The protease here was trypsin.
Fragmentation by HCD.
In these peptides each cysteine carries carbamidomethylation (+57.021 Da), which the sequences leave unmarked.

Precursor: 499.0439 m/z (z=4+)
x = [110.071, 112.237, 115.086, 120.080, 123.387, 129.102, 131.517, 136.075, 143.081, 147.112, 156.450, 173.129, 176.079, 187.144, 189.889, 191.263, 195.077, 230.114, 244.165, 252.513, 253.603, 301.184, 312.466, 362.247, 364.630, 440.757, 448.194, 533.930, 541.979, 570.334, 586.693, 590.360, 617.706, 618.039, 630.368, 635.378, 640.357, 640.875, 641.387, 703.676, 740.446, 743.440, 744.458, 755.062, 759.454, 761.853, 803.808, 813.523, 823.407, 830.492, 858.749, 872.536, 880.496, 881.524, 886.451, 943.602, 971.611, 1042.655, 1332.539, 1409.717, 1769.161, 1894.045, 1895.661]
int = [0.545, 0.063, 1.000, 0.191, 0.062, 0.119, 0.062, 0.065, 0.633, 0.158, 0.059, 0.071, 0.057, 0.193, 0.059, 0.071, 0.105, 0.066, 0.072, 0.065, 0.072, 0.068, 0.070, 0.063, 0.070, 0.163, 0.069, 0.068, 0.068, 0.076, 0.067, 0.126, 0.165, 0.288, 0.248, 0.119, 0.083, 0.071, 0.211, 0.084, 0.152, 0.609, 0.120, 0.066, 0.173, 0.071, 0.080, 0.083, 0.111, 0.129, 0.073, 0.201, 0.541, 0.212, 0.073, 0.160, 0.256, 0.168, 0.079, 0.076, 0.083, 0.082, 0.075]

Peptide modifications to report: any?
No, none to report.

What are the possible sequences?
AASLRTLTSIVHLERTPK
Match confidence: 0.99

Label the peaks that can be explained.
110.071: Imm-H, 115.086: a(2), 129.102: y(1)-H2O, 143.081: b(2), 147.112: y(1), 230.114: b(3), 244.165: y(2), 440.757: y(7)++, 617.706: y(16)+++, 618.039: y(16)+++ isotope, 630.368: y(5), 640.875: y(11)++, 641.387: y(17)+++, 743.440: y(6), 880.496: y(7)

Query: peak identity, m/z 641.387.
The signal at m/z 641.387 is annotated y(17)+++: the last 17 residues (ASLRTLTSIVHLERTPK), charge 3+.

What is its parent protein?
E3 ubiquitin-protein ligase HUWE1 (HUWE1, Q7Z6Z7), residues 325 to 342.